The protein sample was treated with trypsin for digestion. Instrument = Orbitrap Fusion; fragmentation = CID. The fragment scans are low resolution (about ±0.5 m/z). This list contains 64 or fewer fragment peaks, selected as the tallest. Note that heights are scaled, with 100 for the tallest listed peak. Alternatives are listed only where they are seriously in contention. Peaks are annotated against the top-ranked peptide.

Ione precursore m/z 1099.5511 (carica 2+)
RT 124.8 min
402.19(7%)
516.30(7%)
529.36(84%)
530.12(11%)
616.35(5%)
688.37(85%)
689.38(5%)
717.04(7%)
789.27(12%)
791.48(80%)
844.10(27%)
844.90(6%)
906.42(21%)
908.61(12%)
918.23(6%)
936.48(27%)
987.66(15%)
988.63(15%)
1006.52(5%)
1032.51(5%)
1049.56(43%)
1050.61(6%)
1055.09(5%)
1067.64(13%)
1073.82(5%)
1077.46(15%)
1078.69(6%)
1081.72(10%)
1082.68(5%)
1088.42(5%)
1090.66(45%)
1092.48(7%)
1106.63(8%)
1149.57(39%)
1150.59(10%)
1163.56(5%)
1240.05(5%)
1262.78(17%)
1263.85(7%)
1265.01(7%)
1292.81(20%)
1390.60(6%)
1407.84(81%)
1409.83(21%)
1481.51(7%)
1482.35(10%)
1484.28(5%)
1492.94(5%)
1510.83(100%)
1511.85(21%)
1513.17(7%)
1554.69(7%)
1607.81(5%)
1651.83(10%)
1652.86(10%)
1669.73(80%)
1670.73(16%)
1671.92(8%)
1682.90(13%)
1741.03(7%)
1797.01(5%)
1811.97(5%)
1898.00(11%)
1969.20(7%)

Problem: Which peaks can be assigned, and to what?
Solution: 402.19 = b2, 516.30 = b3, 529.36 = y5, 688.37 = b5, 689.38 = b5 M+1, 789.27 = b6, 791.48 = y7, 906.42 = y8, 908.61 = a7, 936.48 = b7, 1032.51 = b8-NH3, 1049.56 = b8, 1050.61 = b8 M+1, 1088.42 = b9-H2O, 1090.66 = precursor-H2O^2, 1092.48 = y10, 1106.63 = b9, 1149.57 = y11, 1150.59 = y11 M+1, 1163.56 = b10, 1262.78 = y12, 1263.85 = y12 M+1, 1292.81 = b11, 1390.60 = b12-NH3, 1407.84 = b12, 1409.83 = y13, 1492.94 = y14-H2O, 1510.83 = y14, 1511.85 = y14 M+1, 1554.69 = b13, 1607.81 = y15-H2O, 1651.83 = b14-H2O, 1652.86 = b14-H2O M+1, 1669.73 = b14, 1670.73 = b14 M+1, 1682.90 = y16, 1741.03 = b15, 1797.01 = y17, 1811.97 = b16, 1898.00 = y18

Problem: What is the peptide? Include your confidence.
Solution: [TMT6plex]-ATNGDTFLGGEDFDAALVR (prob. 99%)

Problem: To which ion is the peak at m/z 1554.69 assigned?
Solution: What appears at m/z 1554.69 is b13, namely the first 13 residues (ATNGDTFLGGEDF), charge 1+.

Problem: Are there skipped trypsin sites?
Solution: None present.

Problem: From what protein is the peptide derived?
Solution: Heat shock protein 70 (PAPYR_2959, A0ABQ8URM6), residues 234 to 252.